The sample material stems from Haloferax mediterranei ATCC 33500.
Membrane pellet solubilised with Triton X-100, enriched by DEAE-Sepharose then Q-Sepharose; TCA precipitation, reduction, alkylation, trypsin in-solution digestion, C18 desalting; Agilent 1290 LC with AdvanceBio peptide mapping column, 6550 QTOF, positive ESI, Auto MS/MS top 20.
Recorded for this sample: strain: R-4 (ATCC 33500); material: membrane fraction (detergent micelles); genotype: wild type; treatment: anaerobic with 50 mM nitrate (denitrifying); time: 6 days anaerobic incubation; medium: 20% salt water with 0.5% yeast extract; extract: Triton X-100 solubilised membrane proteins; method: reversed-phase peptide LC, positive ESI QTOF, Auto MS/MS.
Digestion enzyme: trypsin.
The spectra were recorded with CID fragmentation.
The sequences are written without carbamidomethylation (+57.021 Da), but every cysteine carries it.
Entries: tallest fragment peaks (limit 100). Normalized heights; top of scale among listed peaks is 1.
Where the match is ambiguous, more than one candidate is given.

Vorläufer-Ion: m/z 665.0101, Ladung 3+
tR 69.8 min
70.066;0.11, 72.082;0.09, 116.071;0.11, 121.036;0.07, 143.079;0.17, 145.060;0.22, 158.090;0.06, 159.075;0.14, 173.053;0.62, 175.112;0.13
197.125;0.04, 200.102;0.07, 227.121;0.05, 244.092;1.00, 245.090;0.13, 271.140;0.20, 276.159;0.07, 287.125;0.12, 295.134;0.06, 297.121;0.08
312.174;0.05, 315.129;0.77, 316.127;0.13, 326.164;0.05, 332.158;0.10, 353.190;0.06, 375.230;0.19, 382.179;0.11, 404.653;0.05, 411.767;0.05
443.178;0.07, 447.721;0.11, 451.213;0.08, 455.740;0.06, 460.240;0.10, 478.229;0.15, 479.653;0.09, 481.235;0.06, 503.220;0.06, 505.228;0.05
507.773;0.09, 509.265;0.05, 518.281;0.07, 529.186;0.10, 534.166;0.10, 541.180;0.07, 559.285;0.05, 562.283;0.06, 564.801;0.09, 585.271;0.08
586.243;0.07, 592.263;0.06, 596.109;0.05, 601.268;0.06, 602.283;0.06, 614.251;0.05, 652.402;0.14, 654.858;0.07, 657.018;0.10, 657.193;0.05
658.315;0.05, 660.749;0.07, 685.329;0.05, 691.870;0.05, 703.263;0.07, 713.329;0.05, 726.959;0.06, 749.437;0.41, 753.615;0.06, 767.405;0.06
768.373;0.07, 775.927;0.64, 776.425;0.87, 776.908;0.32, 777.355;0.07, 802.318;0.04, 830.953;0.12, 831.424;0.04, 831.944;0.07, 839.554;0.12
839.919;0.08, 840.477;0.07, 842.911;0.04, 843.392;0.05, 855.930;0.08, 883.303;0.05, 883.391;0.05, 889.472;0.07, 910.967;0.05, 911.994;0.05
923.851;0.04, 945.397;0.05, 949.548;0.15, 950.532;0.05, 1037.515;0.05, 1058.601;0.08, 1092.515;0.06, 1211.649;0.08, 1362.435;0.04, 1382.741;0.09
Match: [Carbamyl]-EAAQPAGNYVTVPLNIHR
Posterior probability: 90%
Chemical formula: C87H137N27O27 | Calculated monoisotopic mass: 1992.0177 Da | Matched intensity: 54% | Bond coverage: 10 of 17 | Source protein: Carbohydrate ABC transporter substrate-binding protein (HFX_2896, I3R8K6) | Position in protein: 168-185 | Measured neutral mass: 1992.008 Da | Stretches of unproven order: P5-A6, G7-Y9, T11-V12, L14-I16, H17-R18
Peak identities:
m/z 244.09: b_2+
m/z 776.43: y_14++ isotope
m/z 315.13: b_3+
m/z 775.93: y_14++
m/z 173.05: b_1+
m/z 749.44: y_6+
m/z 145.06: a_1+
m/z 271.14: internal AAQ
m/z 375.23: y_6++
m/z 478.23: internal NYVT
m/z 949.55: y_8+
m/z 652.40: y_5+
m/z 830.95: y_15-H2O++
m/z 70.07: P immonium
m/z 72.08: V immonium
m/z 1382.74: y_12+
m/z 297.12: b_3-H2O+
m/z 654.86: y_11-NH3++
m/z 200.10: internal AQ
m/z 443.18: b_4+
m/z 503.22: internal PAGNY
m/z 158.09: y_1-NH3+
m/z 767.41: y_14-NH3++
m/z 691.87: y_12++
m/z 312.17: y_2+
m/z 945.40: b_9+
m/z 910.97: y_17++
m/z 831.42: y_15-NH3++